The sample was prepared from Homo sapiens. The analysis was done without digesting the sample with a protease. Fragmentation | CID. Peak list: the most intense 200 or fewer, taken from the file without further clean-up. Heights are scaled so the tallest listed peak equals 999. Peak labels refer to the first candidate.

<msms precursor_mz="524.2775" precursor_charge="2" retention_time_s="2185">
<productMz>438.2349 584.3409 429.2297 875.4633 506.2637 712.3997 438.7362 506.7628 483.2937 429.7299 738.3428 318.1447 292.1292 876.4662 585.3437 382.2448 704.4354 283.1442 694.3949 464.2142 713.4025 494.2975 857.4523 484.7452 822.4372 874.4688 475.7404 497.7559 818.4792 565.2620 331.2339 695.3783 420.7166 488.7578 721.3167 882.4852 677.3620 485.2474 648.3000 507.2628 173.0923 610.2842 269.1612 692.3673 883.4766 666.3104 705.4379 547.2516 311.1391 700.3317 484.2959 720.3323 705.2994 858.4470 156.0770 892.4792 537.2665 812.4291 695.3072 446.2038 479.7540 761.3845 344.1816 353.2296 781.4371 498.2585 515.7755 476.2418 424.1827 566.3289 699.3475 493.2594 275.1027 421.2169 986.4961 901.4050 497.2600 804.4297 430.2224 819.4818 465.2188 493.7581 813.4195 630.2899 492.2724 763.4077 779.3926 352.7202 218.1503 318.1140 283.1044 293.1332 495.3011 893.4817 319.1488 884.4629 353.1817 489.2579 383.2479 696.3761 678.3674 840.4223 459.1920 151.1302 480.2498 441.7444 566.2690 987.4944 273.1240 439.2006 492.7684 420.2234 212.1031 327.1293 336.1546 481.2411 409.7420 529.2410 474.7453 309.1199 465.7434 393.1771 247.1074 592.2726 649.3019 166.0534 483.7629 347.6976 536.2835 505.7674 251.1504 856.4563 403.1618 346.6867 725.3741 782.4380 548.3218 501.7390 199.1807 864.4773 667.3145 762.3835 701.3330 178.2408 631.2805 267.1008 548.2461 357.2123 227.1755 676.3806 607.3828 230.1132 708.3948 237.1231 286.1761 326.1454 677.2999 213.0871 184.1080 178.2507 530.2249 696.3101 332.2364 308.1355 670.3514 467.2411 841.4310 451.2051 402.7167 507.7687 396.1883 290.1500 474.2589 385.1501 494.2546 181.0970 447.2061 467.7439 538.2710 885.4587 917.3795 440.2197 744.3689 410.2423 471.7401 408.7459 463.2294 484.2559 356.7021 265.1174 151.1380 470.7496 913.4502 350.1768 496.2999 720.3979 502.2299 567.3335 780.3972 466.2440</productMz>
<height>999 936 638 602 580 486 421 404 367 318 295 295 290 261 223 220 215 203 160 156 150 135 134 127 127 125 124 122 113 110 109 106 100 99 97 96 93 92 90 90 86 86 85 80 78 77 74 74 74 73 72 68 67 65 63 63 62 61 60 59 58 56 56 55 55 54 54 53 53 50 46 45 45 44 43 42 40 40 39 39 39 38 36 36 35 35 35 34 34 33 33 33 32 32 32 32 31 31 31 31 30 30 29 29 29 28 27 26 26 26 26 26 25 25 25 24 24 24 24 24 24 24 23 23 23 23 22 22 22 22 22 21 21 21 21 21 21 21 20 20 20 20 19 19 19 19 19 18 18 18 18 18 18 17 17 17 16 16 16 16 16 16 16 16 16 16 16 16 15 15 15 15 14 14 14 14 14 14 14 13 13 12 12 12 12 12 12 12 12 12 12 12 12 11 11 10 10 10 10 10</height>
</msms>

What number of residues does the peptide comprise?
9 residues long.

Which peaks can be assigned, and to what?
y7(2+) = 438.2349, y5 = 584.3409, y7-H2O(2+) = 429.2297, y7 = 875.4633, y6 = 712.3997, y7(2+) 13C = 438.7362, y4 = 483.2937, y7-H2O(2+) 13C = 429.7299, b3-H2O = 318.1447, int YQ = 292.1292, y7 13C = 876.4662, y5 13C = 585.3437, y3 = 382.2448, y6-H2O = 694.3949, b4 = 464.2142, y6 13C = 713.4025, y7-H2O = 857.4523, b8-H2O = 874.4688, b5 = 565.2620, y6-NH3 = 695.3783, y8(2+) = 488.7578, b6-H2O = 648.3000, b2 = 173.0923, y2 = 269.1612, b6 = 666.3104, b5-H2O = 547.2516, y4 13C = 484.2959, y1 = 156.0770, b8 = 892.4792, a5 = 537.2665, b4-H2O = 446.2038, y8-H2O(2+) = 479.7540, b7-H2O = 761.3845, y5-H2O = 566.3289, b4 13C = 465.2188, b7 = 779.3926, int YQ 13C = 293.1332, b8 13C = 893.4817, b3-H2O 13C = 319.1488, y8(2+) 13C = 489.2579, y3 13C = 383.2479, y6-NH3 13C = 696.3761, y8-NH3(2+) = 480.2498, b5 13C = 566.2690, int QT-H2O = 212.1031, b3 = 336.1546, int TYQ = 393.1771, int TY-H2O = 247.1074, b6-H2O 13C = 649.3019, y6-H2O(2+) = 347.6976, y2-H2O = 251.1504, int LL-CO = 199.1807, b6 13C = 667.3145, b7-H2O 13C = 762.3835, int LL = 227.1755, int QT = 230.1132, int TY-CO = 237.1231, b4-H2O 13C = 447.2061, a5 13C = 538.2710, y6(2+) = 356.7021, int TY = 265.1174, y5-H2O 13C = 567.3335, b7 13C = 780.3972

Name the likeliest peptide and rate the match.
ATYQTTLLH - secure, 99%
Probable second peptide in the scan: FYQEHPDL (2+), giving b2 = 311.1391, y3 = 344.1816, b3 = 439.2006, y4 = 481.2411, y5 = 610.2842, b5 = 705.2994, y6 = 738.3428, y7 = 901.4050, b7 = 917.3795